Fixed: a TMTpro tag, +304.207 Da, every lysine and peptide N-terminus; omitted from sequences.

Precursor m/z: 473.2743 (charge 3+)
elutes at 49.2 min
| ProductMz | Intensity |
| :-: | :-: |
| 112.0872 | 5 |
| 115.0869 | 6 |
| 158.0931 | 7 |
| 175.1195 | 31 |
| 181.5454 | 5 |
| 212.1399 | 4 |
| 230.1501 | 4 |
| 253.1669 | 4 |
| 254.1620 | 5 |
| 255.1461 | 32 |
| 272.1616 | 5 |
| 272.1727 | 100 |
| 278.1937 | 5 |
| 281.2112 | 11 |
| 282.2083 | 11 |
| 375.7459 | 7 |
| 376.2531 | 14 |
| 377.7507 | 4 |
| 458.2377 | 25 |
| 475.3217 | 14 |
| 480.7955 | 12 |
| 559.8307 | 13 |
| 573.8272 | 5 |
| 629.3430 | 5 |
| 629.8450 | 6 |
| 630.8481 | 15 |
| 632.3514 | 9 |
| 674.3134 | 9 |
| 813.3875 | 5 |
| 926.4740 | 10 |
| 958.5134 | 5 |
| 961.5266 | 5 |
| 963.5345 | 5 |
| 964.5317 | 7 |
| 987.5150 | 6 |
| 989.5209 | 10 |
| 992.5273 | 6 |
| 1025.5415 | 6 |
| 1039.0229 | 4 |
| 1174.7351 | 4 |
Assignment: AVLRTDGEPR
Assignment confidence: near certain
Modified residues: only the fixed ones | Mass error: +0.1 ppm | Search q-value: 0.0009 | Protein match: Cholecystokinin (Cck, P09240) | Position in protein: 46-55 | Precursor neutral mass: 1416.801 Da
Peak annotations: 112.0872 is imm. R-NH3, 158.0931 is y1-NH3, 175.1195 is y1, 254.1620 is y2-H2O, 255.1461 is y2-NH3, 272.1727 is y2, 376.2531 is b1, 458.2377 is y4, 475.3217 is b2, 480.7955 is b6²⁺, 573.8272 is b8²⁺, 674.3134 is y6, 813.3875 is y7-NH3, 926.4740 is y8-NH3, 1025.5415 is y9-NH3

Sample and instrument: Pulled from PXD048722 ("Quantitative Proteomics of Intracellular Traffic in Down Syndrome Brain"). The sample was obtained from Mus musculus. Experimental condition: strain: Ts65Dn x B6C3F1 offspring; material: cerebral cortex synaptic fraction; extract: Triton-insoluble synaptic fraction. Protease for the digest: trypsin. MS used: Orbitrap Fusion.